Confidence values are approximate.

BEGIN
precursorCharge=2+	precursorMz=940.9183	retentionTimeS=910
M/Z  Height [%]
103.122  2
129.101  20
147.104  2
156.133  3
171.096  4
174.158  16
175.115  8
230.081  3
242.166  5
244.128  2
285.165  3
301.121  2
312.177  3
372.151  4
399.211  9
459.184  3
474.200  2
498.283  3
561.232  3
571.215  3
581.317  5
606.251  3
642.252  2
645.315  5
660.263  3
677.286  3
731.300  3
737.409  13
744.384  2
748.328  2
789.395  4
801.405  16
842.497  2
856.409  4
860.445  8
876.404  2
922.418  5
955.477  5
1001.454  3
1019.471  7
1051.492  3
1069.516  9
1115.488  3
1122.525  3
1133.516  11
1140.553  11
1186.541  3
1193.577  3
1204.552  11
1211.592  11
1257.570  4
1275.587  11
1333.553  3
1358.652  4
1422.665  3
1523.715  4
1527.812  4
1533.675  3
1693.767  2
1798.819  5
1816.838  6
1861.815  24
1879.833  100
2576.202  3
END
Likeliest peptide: AANDSFAANW[Dioxidation]GVM[Oxidation]VSHR
Est. probability: 0.90
Competing matches: none
PTMs: dioxidation on W10 and oxidation on M13 | Calculated monoisotopic mass: 1879.8271 Da | Explained intensity: 39% | Cleavages seen: 12 of 16 | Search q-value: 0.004 | Precursor neutral mass: 1879.822 Da
Peak assignments: 312.177: y2; 372.151: b4; 399.211: y3; 459.184: b5; 498.283: y4; 581.317: y5-CH4SO; 606.251: b6; 645.315: y5; 660.263: b7-NH3; 677.286: b7; 731.300: b8-NH3; 737.409: y7-CH4SO; 744.384: y6; 748.328: b8; 801.405: y7; 955.477: y8-CH4SO; 1001.454: y8-H2O; 1019.471: y8; 1069.516: y9-CH4SO; 1133.516: y9; 1140.553: y10-CH4SO; 1186.541: y10-H2O; 1204.552: y10; 1211.592: y11-CH4SO; 1257.570: y11-H2O; 1275.587: y11; 1358.652: y12-CH4SO; 1422.665: y12

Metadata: The sample was digested using trypsin.